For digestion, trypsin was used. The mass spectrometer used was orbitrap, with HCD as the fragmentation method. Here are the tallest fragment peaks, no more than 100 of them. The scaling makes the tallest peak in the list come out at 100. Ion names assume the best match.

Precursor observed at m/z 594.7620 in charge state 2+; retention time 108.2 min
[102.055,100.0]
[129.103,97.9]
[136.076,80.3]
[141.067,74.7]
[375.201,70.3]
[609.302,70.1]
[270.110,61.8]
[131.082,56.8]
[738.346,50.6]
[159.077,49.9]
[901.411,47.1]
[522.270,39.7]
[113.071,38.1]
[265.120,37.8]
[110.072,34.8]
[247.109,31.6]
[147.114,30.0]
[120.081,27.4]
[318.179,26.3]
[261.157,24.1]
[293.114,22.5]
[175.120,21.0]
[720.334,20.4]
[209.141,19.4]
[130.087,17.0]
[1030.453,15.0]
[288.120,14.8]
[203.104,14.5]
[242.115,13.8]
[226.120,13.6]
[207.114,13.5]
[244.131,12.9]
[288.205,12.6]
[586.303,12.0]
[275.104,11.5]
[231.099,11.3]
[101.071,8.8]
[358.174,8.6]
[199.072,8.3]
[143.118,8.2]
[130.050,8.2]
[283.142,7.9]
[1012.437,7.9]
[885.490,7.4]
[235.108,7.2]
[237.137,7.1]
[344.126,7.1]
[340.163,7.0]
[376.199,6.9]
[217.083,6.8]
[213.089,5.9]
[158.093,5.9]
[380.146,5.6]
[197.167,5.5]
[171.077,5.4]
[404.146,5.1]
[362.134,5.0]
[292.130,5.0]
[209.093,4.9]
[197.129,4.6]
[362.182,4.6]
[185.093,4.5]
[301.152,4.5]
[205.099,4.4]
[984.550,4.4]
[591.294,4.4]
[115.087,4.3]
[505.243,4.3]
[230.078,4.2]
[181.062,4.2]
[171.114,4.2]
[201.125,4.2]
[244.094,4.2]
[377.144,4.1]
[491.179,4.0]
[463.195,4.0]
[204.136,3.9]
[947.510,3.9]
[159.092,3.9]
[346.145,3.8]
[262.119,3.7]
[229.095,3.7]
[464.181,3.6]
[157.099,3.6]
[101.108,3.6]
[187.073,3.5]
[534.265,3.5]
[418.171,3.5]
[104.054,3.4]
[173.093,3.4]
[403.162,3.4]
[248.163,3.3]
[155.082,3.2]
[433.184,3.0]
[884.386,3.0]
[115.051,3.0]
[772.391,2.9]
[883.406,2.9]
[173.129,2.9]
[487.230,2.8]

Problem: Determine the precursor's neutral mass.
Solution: 1187.509 Da, i.e. (m/z − 1.00728) × 2.

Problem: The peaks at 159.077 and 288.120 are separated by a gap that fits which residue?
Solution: The spacing comes out at 129.043. That corresponds to glutamate (E), residue mass 129.043.

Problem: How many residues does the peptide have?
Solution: Number of residues: 11.

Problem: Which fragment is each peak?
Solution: {"imm(E)": 102.055, "y1-H2O": 129.103, "imm(Y)": 136.076, "b2-H2O": 141.067, "y4": 375.201, "y6": 609.302, "b3-H2O": 270.110, "a2": 131.082, "y7": 738.346, "b2": 159.077, "y8": 901.411, "y5": 522.270, "internal EY-CO": 265.120, "y1": 147.114, "imm(F)": 120.081, "y3": 318.179, "y2": 261.157, "internal EY": 293.114, "y7-H2O": 720.334, "y1-NH3": 130.087, "y9": 1030.453, "b3": 288.120, "internal TE-CO": 203.104, "internal SF-CO": 207.114, "y2-NH3": 244.131, "internal EY-H2O": 275.104, "internal TE": 231.099, "y4-NH3": 358.174, "internal ES-H2O": 199.072, "y9-H2O": 1012.437, "internal SF": 235.108, "internal ES": 217.083, "internal TE-H2O": 213.089, "internal YES": 380.146, "internal YES-H2O": 362.134, "internal SFG": 292.130, "y3-NH3": 301.152, "internal FG": 205.099, "y6-H2O": 591.294, "y5-NH3": 505.243, "internal FGG": 262.119, "internal GGN": 229.095, "imm(K)": 101.108, "y8-NH3": 884.386, "internal GG": 115.051, "y8-H2O": 883.406}

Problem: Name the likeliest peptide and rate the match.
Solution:
* GTEYESFGGNK 0.99